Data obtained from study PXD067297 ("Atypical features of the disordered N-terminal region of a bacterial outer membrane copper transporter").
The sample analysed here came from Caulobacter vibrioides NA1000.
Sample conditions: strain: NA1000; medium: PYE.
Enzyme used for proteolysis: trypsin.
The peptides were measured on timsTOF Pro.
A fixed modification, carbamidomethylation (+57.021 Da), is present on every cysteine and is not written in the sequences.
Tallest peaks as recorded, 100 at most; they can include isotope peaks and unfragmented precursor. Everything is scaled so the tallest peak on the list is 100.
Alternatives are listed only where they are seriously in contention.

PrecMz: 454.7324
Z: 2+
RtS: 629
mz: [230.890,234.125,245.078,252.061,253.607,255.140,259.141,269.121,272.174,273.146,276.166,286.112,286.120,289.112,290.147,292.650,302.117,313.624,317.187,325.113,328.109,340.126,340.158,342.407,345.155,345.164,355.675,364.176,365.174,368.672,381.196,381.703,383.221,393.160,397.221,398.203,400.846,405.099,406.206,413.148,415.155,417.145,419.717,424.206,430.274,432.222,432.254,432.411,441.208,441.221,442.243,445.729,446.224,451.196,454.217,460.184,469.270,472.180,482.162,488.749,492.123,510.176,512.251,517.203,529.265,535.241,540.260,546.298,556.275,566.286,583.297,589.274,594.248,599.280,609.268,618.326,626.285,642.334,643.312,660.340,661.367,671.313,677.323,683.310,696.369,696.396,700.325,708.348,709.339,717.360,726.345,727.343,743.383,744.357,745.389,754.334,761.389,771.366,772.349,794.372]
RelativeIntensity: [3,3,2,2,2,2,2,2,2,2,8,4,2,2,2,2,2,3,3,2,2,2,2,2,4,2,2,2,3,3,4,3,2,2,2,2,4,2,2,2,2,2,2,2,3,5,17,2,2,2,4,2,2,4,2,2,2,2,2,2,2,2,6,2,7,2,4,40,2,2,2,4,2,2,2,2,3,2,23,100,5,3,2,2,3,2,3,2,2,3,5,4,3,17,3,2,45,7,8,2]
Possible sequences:
- FTNNGVTR - 99%
Chemical formula: C38H61N13O13
Precursor mass error: -1.0 ppm
Explained intensity: 58%
Cleavages seen: 5 of 7
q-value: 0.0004
From protein: TonB-dependent receptor (CCNA_00827, A0A0H3C7W6)
Residues: 780-787
Protein's organism: Caulobacter vibrioides
Residues the ladder does not order: G5-V6, T7-R8
Ion assignments: 276.166: y2; 432.254: y4; 546.298: y5; 660.340: y6; 761.389: y7; 381.196: y7²⁺; 259.141: y2-NH3; 529.265: y5-NH3; 642.334: y6-H2O; 643.312: y6-NH3; 743.383: y7-H2O; 744.357: y7-NH3; 345.155: b3-H2O; 460.184: b4-NH3; 517.203: b5-NH3; 445.729: precursor-H2O²⁺; 286.112: int. NNG